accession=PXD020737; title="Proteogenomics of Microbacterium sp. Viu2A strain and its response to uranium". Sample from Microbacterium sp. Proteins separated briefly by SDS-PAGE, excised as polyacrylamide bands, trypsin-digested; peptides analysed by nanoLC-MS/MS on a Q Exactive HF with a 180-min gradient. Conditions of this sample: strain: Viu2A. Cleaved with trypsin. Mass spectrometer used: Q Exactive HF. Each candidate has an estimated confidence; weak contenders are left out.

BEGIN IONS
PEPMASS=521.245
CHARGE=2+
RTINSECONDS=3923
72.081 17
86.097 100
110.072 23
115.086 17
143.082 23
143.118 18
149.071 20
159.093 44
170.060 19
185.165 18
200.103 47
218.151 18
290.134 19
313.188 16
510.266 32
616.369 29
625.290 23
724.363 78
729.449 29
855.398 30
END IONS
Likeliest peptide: WMVDAYTR
Confidence: high
Calculated monoisotopic mass: 1040.4750 Da | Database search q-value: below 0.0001 | Residues whose order the peaks leave open: A5-R8
Peaks accounted for: {"y6+": 724.36, "W immonium": 159.09, "y4+": 510.27, "y7+": 855.40, "y5+": 625.29, "a2+": 290.13, "V immonium": 72.08}
Apparently also in the isolation window: AAGLIVIADAK [z=2] - b2+ 143.08, b3+ 200.10, y2+ 218.15, b4+ 313.19, y6+ 616.37, y7+ 729.45